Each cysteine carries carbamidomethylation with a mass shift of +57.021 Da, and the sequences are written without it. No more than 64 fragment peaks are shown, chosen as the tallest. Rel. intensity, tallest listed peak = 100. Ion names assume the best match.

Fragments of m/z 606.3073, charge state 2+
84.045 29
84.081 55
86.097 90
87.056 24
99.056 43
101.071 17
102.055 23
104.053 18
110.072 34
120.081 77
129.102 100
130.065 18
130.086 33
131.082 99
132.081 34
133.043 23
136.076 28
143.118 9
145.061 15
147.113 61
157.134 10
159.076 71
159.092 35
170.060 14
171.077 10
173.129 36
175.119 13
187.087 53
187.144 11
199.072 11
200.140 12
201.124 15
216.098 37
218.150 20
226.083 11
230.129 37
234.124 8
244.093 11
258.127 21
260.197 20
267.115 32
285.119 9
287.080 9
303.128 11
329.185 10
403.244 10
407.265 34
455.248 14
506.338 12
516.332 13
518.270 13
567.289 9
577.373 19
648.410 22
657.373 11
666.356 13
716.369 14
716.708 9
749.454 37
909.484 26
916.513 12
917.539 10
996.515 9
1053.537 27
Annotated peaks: 147.113 (y1); 260.197 (y2); 407.265 (y3); 506.338 (y4); 577.373 (y5); 648.410 (y6); 749.454 (y7); 909.484 (y8); 455.248 (y8++); 996.515 (y9); 1053.537 (y10); 159.076 (b2); 216.098 (b3); 303.128 (b4); 129.102 (y1-H2O); 130.086 (y1-NH3); 518.270 (y10-H2O++); 285.119 (b4-H2O); 131.082 (a2); 145.061 (internal GS); 84.081 (imm. K-NH3); 86.097 (imm. L/I); 120.081 (imm. F); 133.043 (imm. C(cam))
Plausible peptides:
1) SAGSCTAAVFLK (99%)
Mods: only the fixed ones
Formula: C52H86N14O17S
Calculated mass: 1210.6016 Da
Backbone bonds with an ion: 10 of 11
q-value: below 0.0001
Observed mass: 1210.600 Da
Stretches of unproven order: S1-A2

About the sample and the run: The sample was obtained from Nematostella vectensis. The digesting enzyme was trypsin. The instrument in this experiment was Q Exactive; ions were fragmented by HCD.